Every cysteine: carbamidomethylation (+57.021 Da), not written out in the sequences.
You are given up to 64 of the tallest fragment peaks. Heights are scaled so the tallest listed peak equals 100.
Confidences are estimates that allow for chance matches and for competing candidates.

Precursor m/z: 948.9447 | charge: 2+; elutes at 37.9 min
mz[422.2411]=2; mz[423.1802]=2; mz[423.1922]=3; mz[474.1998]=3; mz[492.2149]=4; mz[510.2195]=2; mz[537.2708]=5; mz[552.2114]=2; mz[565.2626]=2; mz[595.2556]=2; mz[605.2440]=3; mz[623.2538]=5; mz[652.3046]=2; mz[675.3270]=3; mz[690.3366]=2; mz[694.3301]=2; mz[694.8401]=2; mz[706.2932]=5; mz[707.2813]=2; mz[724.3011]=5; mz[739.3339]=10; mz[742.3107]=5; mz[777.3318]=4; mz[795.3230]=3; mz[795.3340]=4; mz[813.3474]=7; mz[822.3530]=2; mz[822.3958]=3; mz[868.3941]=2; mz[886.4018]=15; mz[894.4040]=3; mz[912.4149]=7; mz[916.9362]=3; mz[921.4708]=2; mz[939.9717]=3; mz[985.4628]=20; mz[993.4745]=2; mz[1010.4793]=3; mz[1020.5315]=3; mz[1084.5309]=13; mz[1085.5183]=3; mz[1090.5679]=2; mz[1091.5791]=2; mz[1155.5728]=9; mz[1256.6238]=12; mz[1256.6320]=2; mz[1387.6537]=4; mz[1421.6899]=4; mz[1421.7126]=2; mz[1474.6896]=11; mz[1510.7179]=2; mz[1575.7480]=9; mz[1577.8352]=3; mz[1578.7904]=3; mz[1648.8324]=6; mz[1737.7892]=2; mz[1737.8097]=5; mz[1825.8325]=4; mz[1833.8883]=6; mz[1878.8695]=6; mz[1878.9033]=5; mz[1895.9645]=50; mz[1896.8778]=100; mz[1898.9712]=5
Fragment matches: 422.2411 y3; 537.2708 y4; 652.3046 y5; 739.3339 y6; 886.4018 y7; 985.4628 y8; 1084.5309 y9; 1155.5728 y10; 1256.6238 y11; 1387.6537 y12; 694.3301 y12²⁺; 1474.6896 y13; 1575.7480 y14; 1825.8325 y16; 423.1922 b4; 510.2195 b5; 742.3107 b7; 813.3474 b8; 912.4149 b9; 675.3270 y6-CH4SO; 822.3958 y7-CH4SO; 868.3941 y7-H2O; 921.4708 y8-CH4SO; 1020.5315 y9-CH4SO; 1091.5791 y10-CH4SO; 492.2149 b5-H2O; 623.2538 b6-H2O; 724.3011 b7-H2O; 795.3340 b8-H2O; 894.4040 b9-H2O; 993.4745 b10-H2O; 916.9362 prec-CH4SO²⁺; 1896.8778 prec
Peptide: ASYTSMTAVVFSDDM[+15.9949]KK (high, 99%)
Theoretical neutral mass: 1895.8645 Da | Mass error: +5.5 ppm | Bond coverage: 13 of 16 | Precursor neutral mass: 1895.875 Da

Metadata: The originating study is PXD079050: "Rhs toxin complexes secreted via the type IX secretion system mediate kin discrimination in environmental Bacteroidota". organism=Chryseobacterium nematophagum. Experimental condition: material: culture supernatant (secreted proteins); time: overnight culture; extract: TCA precipitation. Proteins were digested with trypsin. Mass spectrometer: timsTOF HT.